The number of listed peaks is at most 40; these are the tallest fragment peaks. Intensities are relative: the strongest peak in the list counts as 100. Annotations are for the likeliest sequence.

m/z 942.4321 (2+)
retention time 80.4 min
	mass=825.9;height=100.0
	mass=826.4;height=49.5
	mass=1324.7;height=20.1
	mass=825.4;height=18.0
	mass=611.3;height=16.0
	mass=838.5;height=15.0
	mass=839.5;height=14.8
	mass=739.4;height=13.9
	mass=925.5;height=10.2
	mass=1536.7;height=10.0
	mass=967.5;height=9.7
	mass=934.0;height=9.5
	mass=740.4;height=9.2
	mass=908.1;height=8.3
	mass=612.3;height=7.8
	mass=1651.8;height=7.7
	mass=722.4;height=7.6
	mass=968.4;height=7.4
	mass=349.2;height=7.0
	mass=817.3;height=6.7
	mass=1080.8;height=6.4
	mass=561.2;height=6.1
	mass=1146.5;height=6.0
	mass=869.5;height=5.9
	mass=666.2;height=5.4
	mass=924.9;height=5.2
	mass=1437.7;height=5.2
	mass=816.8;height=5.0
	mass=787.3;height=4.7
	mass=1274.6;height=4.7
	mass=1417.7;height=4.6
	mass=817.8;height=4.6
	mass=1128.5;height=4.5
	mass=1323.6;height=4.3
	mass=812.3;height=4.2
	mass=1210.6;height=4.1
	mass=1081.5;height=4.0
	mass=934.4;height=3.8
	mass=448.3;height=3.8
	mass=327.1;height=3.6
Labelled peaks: 825.9 y_14++; 611.3 y_5; 838.5 y_7; 739.4 y_6; 967.5 y_8; 612.3 y_5 isotope; 722.4 y_6-NH3; 968.4 y_8 isotope; 349.2 y_3; 561.2 b_5; 787.3 b_7-NH3; 1128.5 b_10-NH3; 1323.6 y_11; 448.3 y_4
Ranking:
#1 FSPNDNELEVQYVDSK - 99%
Modifications: none
Theoretical neutral mass: 1882.8585 Da
Protein match: Uncharacterized protein (AB1Y20_008974, A0AB34K2I1)
Taxon: Prymnesium parvum
Order taken from the database: F1-S2, P3-D5, N6-L8, D14-K16

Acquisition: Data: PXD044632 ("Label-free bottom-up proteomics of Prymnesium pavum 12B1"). The sample was obtained from Prymnesium parvum. Sample details: strain: 12B1; material: lyophilized cell pellet; extract: tryptic peptides (urea/SDS lysate). The digest was prepared with trypsin. Tandem mass spectra were obtained on Orbitrap Fusion by means of CID fragmentation. The fragment scans are low resolution (about ±0.5 m/z).